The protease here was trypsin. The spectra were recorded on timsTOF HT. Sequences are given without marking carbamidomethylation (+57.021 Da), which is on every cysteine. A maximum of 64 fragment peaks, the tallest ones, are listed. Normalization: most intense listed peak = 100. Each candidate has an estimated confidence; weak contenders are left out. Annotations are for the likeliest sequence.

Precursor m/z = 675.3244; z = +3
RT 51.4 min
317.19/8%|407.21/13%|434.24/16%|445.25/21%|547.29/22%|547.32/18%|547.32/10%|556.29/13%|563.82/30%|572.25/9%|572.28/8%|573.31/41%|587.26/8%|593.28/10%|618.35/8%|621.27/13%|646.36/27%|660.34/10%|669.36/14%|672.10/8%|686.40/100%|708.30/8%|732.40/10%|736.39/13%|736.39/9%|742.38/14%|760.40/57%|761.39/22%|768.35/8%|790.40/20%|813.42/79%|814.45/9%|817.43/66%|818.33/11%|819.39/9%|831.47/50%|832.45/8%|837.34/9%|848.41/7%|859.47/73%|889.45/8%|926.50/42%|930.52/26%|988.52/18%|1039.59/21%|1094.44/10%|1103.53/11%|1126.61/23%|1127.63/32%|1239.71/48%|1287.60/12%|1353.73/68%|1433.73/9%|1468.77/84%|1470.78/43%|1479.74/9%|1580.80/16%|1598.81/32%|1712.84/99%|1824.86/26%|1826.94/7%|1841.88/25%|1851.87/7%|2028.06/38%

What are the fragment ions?
686.40: y6 | 817.43: y7 | 573.31: y5 | 930.52: y8 | 445.25: y4 | 669.36: y6-NH3 | 556.29: y5-NH3 | 621.27: b5 | 1094.44: b9 | 593.28: a5 | 837.34: b7 | 889.45: y15²⁺ | 708.30: b6 | 317.19: y3

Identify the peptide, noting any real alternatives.
1) MDFNLSEEQLMIQQAAR 99%

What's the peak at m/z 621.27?
The peak at m/z 621.27 is b5: the first 5 residues (MDFNL), charge 1+.

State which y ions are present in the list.
y3, y4, y5, y6, y7, y8 and y15.

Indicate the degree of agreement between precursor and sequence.
theoretical_mz=675.3240; error=+0.5 ppm.